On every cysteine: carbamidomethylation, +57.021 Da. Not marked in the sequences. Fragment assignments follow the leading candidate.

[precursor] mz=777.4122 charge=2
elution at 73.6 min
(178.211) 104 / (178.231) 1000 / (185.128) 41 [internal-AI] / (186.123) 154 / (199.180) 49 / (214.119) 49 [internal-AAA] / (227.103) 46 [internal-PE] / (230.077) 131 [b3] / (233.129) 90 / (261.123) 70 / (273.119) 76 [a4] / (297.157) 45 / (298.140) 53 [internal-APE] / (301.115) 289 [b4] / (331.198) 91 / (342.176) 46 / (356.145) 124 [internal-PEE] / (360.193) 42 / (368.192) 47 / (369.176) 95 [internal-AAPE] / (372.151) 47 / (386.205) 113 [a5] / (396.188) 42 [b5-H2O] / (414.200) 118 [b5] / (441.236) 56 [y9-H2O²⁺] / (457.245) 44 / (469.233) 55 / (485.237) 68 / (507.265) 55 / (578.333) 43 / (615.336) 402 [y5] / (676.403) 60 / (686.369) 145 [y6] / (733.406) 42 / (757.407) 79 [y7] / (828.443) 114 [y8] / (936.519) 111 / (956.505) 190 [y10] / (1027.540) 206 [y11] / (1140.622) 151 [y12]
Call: GGDAIIAGAAAAPEEIK [99%]
Calculated mass: 1552.8097 Da
Mass error: +0.1 ppm
Bond coverage: 9 of 16
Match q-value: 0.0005
Peptide ends: one end was not made by the enzyme
Residues whose order the peaks leave open: G1-D3, G8-A9, P13-K17

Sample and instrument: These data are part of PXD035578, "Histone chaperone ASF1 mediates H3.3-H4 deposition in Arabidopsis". Taxon: Arabidopsis thaliana. Conditions of this sample: strain: Col-0; method: IP-MS, 140 min gradient, Orbitrap. Cleavage enzyme: trypsin. Fragmented using HCD.